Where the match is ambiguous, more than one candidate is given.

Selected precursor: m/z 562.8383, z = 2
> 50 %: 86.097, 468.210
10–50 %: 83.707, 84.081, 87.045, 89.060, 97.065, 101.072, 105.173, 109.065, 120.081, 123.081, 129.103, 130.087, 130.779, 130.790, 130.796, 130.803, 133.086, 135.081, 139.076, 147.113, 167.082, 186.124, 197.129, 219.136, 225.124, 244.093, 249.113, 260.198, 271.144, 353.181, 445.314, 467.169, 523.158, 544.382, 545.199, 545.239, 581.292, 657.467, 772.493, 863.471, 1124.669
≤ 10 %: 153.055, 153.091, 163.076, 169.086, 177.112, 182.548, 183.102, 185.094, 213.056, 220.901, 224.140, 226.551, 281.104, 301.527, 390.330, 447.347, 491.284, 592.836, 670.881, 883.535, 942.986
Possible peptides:
#1 [-17.0265]-QLQDLVGKLK: secure
Chemical formula: C51H89N13O15; Theoretical neutral mass: 1123.6601 Da; Error: +1.7 ppm; Share of listed intensity explained: 47%; Bonds covered: 7 of 9; Source protein: COMM domain-containing protein 3 (COMMD3, Q9UBI1); Protein positions: 174-183; Measured neutral mass: 1123.662 Da; Residues whose order the peaks leave open: Q1-L2, G7-K8
Identified fragments:
147.113: y1
260.198: y2
445.314: y4
544.382: y5
657.467: y6
772.493: y7
225.124: b2
353.181: b3
468.210: b4
581.292: b5
129.103: y1-H2O
130.087: y1-NH3
197.129: a2
1124.669: p
84.081: imm(K-NH3)
86.097: imm(L/I)
101.072: imm(Q)

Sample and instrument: Derived from Homo sapiens. The sample: material: leukemic blasts; clinical group: acute myeloid leukemia; extract: MHC class I peptides. The workflow contained no protease digestion step. Spectra were acquired on Q Exactive HF.